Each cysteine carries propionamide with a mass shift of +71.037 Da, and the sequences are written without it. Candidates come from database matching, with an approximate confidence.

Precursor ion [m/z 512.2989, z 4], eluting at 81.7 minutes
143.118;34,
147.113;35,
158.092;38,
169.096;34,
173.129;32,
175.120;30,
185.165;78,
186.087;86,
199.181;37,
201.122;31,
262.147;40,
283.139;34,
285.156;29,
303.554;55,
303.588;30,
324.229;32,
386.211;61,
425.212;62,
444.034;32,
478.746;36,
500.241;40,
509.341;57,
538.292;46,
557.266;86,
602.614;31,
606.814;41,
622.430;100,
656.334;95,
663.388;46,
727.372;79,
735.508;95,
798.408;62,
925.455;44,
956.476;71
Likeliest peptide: GKLPLLLVANAGTAAVGHTDK
Estimated confidence: 99%
Lower-ranked matches: none
PTMs: none
Monoisotopic mass: 2045.1633 Da
Bond coverage: 10 of 20
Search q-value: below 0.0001
Protein: Pyridoxal-dependent decarboxylase domain-containing protein 1 (PDXDC1, A7MBC2)
Taxon: Bos taurus
Precursor neutral mass: 2045.166 Da
Fragment assignments:
y1 147.11
int AN-CO 158.09
b2-NH3 169.10
int AN 186.09
int VAN 285.16
int LPL 324.23
y10++ 478.75
y4 500.24
b5 509.34
y5 557.27
b6 622.43
y6 656.33
y7 727.37
b7 735.51
y8 798.41
y10 956.48

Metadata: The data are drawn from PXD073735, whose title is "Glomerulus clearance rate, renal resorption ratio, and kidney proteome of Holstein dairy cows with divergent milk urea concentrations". Sample origin: Bos taurus. Sample details: strain: German Holstein; material: kidney cortex and medulla; medium: total mixed ration, 15% crude protein. Digestion enzyme: trypsin. Source instrument: Q Exactive HF.